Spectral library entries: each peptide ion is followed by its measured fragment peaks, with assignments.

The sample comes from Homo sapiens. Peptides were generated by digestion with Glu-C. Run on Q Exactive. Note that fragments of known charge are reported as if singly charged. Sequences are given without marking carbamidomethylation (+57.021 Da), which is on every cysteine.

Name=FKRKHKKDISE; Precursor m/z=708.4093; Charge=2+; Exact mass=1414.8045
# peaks
129.1025 / 4%, 201.1236 / 1% [internal IS], 235.0928 / 3% [y2], 432.2724 / 2% [b3], 560.3680 / 3% [b4],
582.3625 / 2% [b9-H2O^2], 591.2998 / 3% [y5], 679.4147 / 1% [b5-H2O], 697.4274 / 3% [b5], 719.3946 / 2% [y6],
825.5216 / 8% [b6], 856.4532 / 1% [y7], 935.6068 / 2% [b7-H2O], 953.6161 / 9% [b7], 1050.6313 / 6% [b8-H2O],
1068.6434 / 15% [b8], 1136.7087 / 1%, 1140.6528 / 1% [y9], 1153.7332 / 6% [a9], 1164.7086 / 3% [b9-NH3],
1181.7279 / 28% [b9], 1233.7242 / 1%, 1250.7452 / 3% [b10-H2O], 1268.7595 / 14% [b10], 1286.7711 / 5%,
1397.7981 / 12%, 1415.8134 / 100% [parent]
ID confidence: 0.98

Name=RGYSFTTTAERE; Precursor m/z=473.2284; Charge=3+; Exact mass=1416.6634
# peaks
101.0714 / 7%, 102.0554 / 14% [imm(E)], 120.0810 / 100% [imm(F)], 129.1024 / 19%, 130.0500 / 14% [y1-H2O],
130.0864 / 6%, 134.0448 / 14%, 148.0604 / 44% [y1], 157.0973 / 6%, 174.0549 / 6%,
175.1078 / 8%, 185.0921 / 13%, 217.0821 / 7%, 221.0768 / 8%, 232.1244 / 6%,
235.0925 / 24%, 287.1348 / 9% [y2-NH3], 304.1616 / 18% [y2], 342.7110 / 6%, 360.9141 / 9%,
375.1976 / 7%, 377.1939 / 11% [b3], 378.9245 / 15%, 433.2042 / 27% [y3], 436.2302 / 13% [a4],
446.2151 / 17% [b4-H2O], 464.2250 / 78% [b4], 476.2461 / 7%, 504.2411 / 65% [y4], 583.2986 / 50% [a5],
599.3258 / 19%, 605.2891 / 66% [y5], 611.2937 / 54% [b5], 644.3003 / 7%, 666.3355 / 9%,
668.3113 / 8%, 670.3153 / 29%, 684.3468 / 12% [a6], 684.4150 / 18%, 694.3305 / 29% [b6-H2O],
706.3368 / 39% [y6], 712.3414 / 12% [b6], 712.4105 / 13%, 745.3480 / 6%, 767.3830 / 11%,
771.3628 / 29%, 777.3677 / 9%, 795.3788 / 16% [b7-H2O], 807.3835 / 8% [y7], 1068.6401 / 6%,
1153.7308 / 11%, 1181.7263 / 10%, 1225.7324 / 11%, 1242.7429 / 40%, 1268.7557 / 20%,
1296.7900 / 8%, 1297.7906 / 14%, 1340.7983 / 19%, 1363.6370 / 6%, 1381.6490 / 16%,
1411.8702 / 27%, 1415.8127 / 17%, 1416.7188 / 10%, 1439.8671 / 27%
ID confidence: 0.99

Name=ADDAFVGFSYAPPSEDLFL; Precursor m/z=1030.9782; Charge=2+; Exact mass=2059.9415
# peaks
160.0425 / 4%, 167.0194 / 7%, 176.0197 / 4%, 178.0530 / 34%, 194.0302 / 2%,
203.0192 / 2%, 205.0349 / 4%, 210.0251 / 48%, 212.0209 / 3%, 212.0404 / 4%,
219.1126 / 2%, 233.1646 / 2%, 237.0071 / 2%, 260.0414 / 3%, 262.0562 / 3%,
278.0328 / 2%, 279.1701 / 14% [y2], 282.1446 / 3% [internal PPS], 296.0439 / 2%, 302.0980 / 8% [b3],
334.1394 / 7% [internal DAF], 373.1347 / 6% [b4], 393.1762 / 3%, 398.0561 / 3%, 411.1867 / 8% [internal PPSE],
427.1819 / 2%, 429.1607 / 4% [internal PSED], 433.2084 / 4% [internal DAFV], 449.1658 / 4% [internal DDAF], 475.1816 / 3%,
480.2074 / 2%, 492.2081 / 3% [a5], 508.2025 / 4%, 520.2034 / 9% [b5], 526.2137 / 40% [internal PPSED],
542.2427 / 4% [internal PSEDL], 548.2349 / 2%, 574.2505 / 2%, 591.2830 / 3%, 597.2514 / 3%,
605.2130 / 2%, 611.3026 / 7%, 619.2717 / 5% [b6], 621.2868 / 2%, 639.2981 / 19% [internal PPSEDL],
689.3112 / 2% [internal PSEDLF], 710.3354 / 4%, 758.3713 / 5%, 786.3660 / 11%, 805.3536 / 3% [b8-H2O],
820.4093 / 4% [y7], 823.3640 / 4% [b8], 857.4037 / 3%, 892.3835 / 2% [b9-H2O], 899.4500 / 4% [y8-H2O],
917.4605 / 100% [y8], 960.4288 / 3%, 988.4974 / 6% [y9], 1055.4445 / 2% [b10-H2O], 1073.4556 / 2% [b10],
1107.4915 / 2%, 1126.4832 / 5% [b11-H2O], 1144.4945 / 7% [b11], 1164.5175 / 2%
ID confidence: 0.99

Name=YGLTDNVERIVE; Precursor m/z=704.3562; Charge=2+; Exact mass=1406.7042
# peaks
101.0714 / 7%, 102.0555 / 18% [imm(E)], 110.0717 / 12%, 120.0811 / 35%, 129.1025 / 93%,
130.0501 / 14% [y1-H2O], 132.0770 / 6%, 136.0758 / 100% [imm(Y)], 143.0815 / 6%, 143.1181 / 10% [internal GL-CO],
148.0605 / 50% [y1], 171.1131 / 11% [internal GL], 174.0551 / 9%, 185.1287 / 7%, 185.1650 / 12% [internal IV-CO],
187.1444 / 6% [internal LT-CO], 193.0975 / 11% [a2], 199.1807 / 71%, 200.1397 / 9%, 201.1236 / 6%,
213.1600 / 7% [internal IV], 215.1389 / 10% [internal LT], 217.0819 / 5% [internal TD], 221.0923 / 66% [b2], 226.1189 / 9%,
227.1755 / 21%, 228.1341 / 7%, 240.1344 / 18%, 245.1133 / 48%, 247.1290 / 16% [y2],
272.1602 / 8% [internal GLT], 288.0985 / 7%, 289.1545 / 8%, 295.1287 / 12%, 305.1244 / 18%,
334.1759 / 17% [b3], 341.2170 / 6%, 369.1767 / 5%, 387.1869 / 5% [internal GLTD], 391.1811 / 7%,
414.7150 / 7%, 417.2108 / 16% [b4-H2O], 435.2242 / 5% [b4], 516.3143 / 16% [y4], 557.2924 / 8%,
645.3566 / 34% [y5], 681.3090 / 6%, 715.3385 / 10%, 744.4256 / 20% [y6], 800.4258 / 5%,
828.4219 / 10%, 854.4046 / 9%, 858.4695 / 42% [y7], 973.4957 / 48% [y8], 982.4365 / 6%,
1030.4901 / 14% [b9-H2O], 1048.5063 / 46% [b9], 1074.5439 / 75% [y9], 1133.5966 / 21% [a10], 1161.5872 / 8% [b10],
1187.6313 / 8% [y10], 1234.5732 / 10%, 1244.6501 / 20% [y11], 1363.6156 / 22%
ID confidence: 0.90

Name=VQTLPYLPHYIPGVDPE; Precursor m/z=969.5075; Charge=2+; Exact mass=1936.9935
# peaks
136.0756 / 21% [imm(Y)], 148.0603 / 7% [y1], 155.0813 / 8% [internal PG], 183.1127 / 6%, 185.0920 / 7% [internal DP-CO],
185.1648 / 4%, 186.1236 / 5%, 200.1393 / 4% [a2], 211.1076 / 12% [b2-NH3], 212.1026 / 9% [internal QT-H2O],
213.0870 / 9% [internal DP], 215.1387 / 4% [internal TL], 228.1341 / 54% [b2], 230.1133 / 5% [internal QT], 233.1130 / 4%,
235.1187 / 17% [internal PH], 245.1130 / 100% [y2], 259.0920 / 5%, 261.1222 / 5% [internal PY], 285.1549 / 8%,
292.1295 / 5%, 311.1262 / 4%, 311.1709 / 62% [b3-H2O], 312.1549 / 6% [b3-NH3], 325.1868 / 6%,
329.1815 / 55% [b3], 353.1813 / 5%, 360.1397 / 24% [y3], 369.1764 / 51% [internal PGVD], 374.2063 / 7% [internal LPY],
396.2600 / 8%, 398.1819 / 12% [internal PHY], 414.2693 / 4% [a4], 424.2551 / 16% [b4-H2O], 442.2085 / 8%,
442.2654 / 5% [b4], 483.2706 / 5%, 511.2657 / 30% [internal YLPH], 613.2822 / 47% [y6], 624.3514 / 6%,
695.3215 / 5%, 712.3431 / 6%, 726.3658 / 6% [y7], 764.4094 / 6%, 771.3820 / 31% [internal PYLPHY],
808.3987 / 4%, 856.4731 / 9%, 879.4354 / 17%, 884.4669 / 56%, 1023.5832 / 6%,
1098.5979 / 8%, 1123.5414 / 16% [y10], 1137.6083 / 8%, 1184.6436 / 6% [a10], 1212.6403 / 15% [b10],
1214.6301 / 6%, 1252.6356 / 29%, 1325.7239 / 23% [b11], 1422.7678 / 7% [b12], 1485.7711 / 6%,
1496.7411 / 34% [y13], 1578.8674 / 5% [b14], 1633.7661 / 6%, 1693.8944 / 15% [b15]
ID confidence: 0.99